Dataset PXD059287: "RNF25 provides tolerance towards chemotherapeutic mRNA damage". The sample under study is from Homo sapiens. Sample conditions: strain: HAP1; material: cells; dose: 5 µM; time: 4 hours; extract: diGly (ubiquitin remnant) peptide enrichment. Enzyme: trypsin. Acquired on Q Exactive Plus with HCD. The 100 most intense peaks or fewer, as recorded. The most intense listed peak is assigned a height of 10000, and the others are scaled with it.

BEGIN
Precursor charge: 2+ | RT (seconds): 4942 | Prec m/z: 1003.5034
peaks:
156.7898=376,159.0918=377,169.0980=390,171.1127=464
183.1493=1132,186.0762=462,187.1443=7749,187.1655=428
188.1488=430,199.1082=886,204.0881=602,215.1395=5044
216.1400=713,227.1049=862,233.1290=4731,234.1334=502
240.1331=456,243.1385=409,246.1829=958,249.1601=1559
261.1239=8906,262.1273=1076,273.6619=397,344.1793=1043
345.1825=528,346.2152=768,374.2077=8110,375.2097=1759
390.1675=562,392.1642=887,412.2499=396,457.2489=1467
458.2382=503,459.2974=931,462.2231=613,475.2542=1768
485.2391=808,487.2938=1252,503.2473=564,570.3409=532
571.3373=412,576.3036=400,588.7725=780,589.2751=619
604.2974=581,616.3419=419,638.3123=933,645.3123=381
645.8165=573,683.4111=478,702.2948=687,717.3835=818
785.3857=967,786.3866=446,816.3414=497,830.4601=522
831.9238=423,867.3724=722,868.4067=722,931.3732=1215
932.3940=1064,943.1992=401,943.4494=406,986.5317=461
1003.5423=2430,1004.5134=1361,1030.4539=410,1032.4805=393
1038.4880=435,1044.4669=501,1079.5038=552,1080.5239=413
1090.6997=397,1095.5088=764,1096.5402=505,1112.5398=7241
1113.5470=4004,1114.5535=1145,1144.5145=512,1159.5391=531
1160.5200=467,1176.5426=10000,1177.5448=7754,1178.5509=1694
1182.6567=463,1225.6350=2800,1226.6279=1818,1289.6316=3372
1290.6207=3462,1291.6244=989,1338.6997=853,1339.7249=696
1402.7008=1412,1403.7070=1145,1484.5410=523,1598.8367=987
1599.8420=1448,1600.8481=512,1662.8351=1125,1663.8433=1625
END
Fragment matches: y2+ +VK = 246.1829; y4+ +ND = 475.2542; y5+ +Y = 638.3123; y6+ +F = 785.3857; y8+ +FM[+15.9949] = 1079.5038; y9+ +P = 1176.5426; y9++ = 588.7725; y10+ +L = 1289.6316; y10++ = 645.3123; y11+ +I = 1402.7008; y13+ +PY = 1662.8351; y13++ = 831.9238; b2+ +TL = 215.1395; b3+ +E = 344.1793; b5+ +PY = 604.2974; b6+ +I = 717.3835; b7+ +L = 830.4601; y4-H2O+ = 457.2489; y9-CH4SO+ = 1112.5398; y10-CH4SO+ = 1225.6350; y13-CH4SO+ = 1598.8367; a2+ = 187.1443; a5+ = 576.3036; internal PYI = 374.2077; internal EPY = 390.1675; internal PFM[+15.9949] = 392.1642; internal PYIL = 487.2938; internal PFM[+15.9949]FY = 702.2948; internal PFM[+15.9949]FYN = 816.3414; a2+ M+1 = 188.1488; b3+ M+1 = 345.1825; internal PYI M+1 = 375.2097; y9++ M+1 = 589.2751; y10++ M+1 = 645.8165; y6+ M+1 = 786.3866; y9-CH4SO+ M+1 = 1113.5470; y9-CH4SO+ M+2 = 1114.5535; y9+ M+1 = 1177.5448; y9+ M+2 = 1178.5509; y10-CH4SO+ M+1 = 1226.6279; y11+ M+1 = 1403.7070; y13-CH4SO+ M+1 = 1599.8420; y13-CH4SO+ M+2 = 1600.8481; y13+ M+1 = 1663.8433
First choice: TLEPYILPFM[+15.9949]FYNDVK
Certainty: 99%
Molecular formula: C97H140N18O26S
Calculated monoisotopic mass: 2004.9907 Da
Intensity explained: 63%
Cleavages seen: 10 of 15
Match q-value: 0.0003
Organism: Homo sapiens
Residues the ladder does not order: T1-L2, P4-Y5, F9-M10, N13-D14, V15-K16